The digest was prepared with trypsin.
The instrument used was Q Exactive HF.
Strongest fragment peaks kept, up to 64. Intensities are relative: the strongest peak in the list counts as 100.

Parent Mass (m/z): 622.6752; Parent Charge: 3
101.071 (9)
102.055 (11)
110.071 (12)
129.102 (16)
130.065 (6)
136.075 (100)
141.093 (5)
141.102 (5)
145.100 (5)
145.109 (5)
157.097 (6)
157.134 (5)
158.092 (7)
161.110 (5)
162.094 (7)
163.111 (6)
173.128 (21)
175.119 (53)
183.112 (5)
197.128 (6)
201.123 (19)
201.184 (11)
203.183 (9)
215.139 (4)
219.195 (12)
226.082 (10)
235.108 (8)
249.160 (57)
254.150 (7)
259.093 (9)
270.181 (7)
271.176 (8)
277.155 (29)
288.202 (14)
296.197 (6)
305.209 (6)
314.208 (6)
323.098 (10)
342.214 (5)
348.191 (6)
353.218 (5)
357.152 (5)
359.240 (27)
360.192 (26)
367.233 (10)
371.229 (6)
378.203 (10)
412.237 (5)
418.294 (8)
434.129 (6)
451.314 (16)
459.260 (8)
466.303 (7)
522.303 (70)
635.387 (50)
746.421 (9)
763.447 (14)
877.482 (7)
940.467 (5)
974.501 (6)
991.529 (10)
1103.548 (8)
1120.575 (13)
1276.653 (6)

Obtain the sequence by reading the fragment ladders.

The precursor m/z of 622.6752 at charge 3+ translates to a neutral mass of 1865.004 Da.

Reading the y ions from the C-terminus, with water plus a proton (19.018) as the start:
y1 175.119: +156.101 = R
y2 288.202: +113.083 = L/I
y3 359.240: +71.038 = A
y4 522.303: +163.063 = Y
y5 635.387: +113.084 = L/I
y6 763.447: +128.060 = Q
y7 877.482: +114.035 = N
y8 991.529: +114.047 = N
y9 1120.575: +129.046 = E
y11 1276.653: +156.078 = tentatively G + V, order unknown
How far from the last y ion to MH+? 589.36 = an unassigned stretch

b ladder from the N-terminus, baseline proton = 1.007:
b2 277.155: +276.148 = tentatively L/I + Y, order unknown
b3 378.203: +101.048 = T

b 378.203 plus y 1276.653 differs from the neutral mass plus two protons by 212.16 = tentatively L/I + V, order unknown

From these steps alone: {276.148}T{212.16}{156.078}ENNQLYALR. L is written for L/I.

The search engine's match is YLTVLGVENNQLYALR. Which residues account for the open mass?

YL accounts for the 276.148 gap (calc. 276.147).
VL accounts for the 212.16 gap (calc. 212.152).
GV accounts for the 156.078 gap (calc. 156.090).
The peptide's calculated mass is 1865.005 Da.

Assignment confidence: almost certain
Fragment assignments:
| m/z | ion |
|---|---|
| 175.119 | y1 |
| 288.202 | y2 |
| 359.240 | y3 |
| 522.303 | y4 |
| 635.387 | y5 |
| 763.447 | y6 |
| 877.482 | y7 |
| 991.529 | y8 |
| 1120.575 | y9 |
| 1276.653 | y11 |
| 277.155 | b2 |
| 378.203 | b3 |
| 158.092 | y1-NH3 |
| 271.176 | y2-NH3 |
| 342.214 | y3-NH3 |
| 746.421 | y6-NH3 |
| 974.501 | y8-NH3 |
| 1103.548 | y9-NH3 |
| 360.192 | b3-H2O |
| 459.260 | b4-H2O |
| 249.160 | a2 |
| 129.102 | internal GV-CO |
| 157.097 | internal GV |
| 173.128 | internal TV-CO |
| 183.112 | internal TV-H2O |
| 197.128 | internal LT-H2O |
| 201.123 | internal TV |
| 215.139 | internal LT |
| 235.108 | internal YA |
| 270.181 | internal VLG |
| 296.197 | internal LTV-H2O |
| 314.208 | internal LTV |
| 348.191 | internal LYA |
| 357.152 | internal NNQ |
| 371.229 | internal TVLG |
| 101.071 | Imm-Q |
| 102.055 | Imm-E |
| 136.075 | Imm-Y |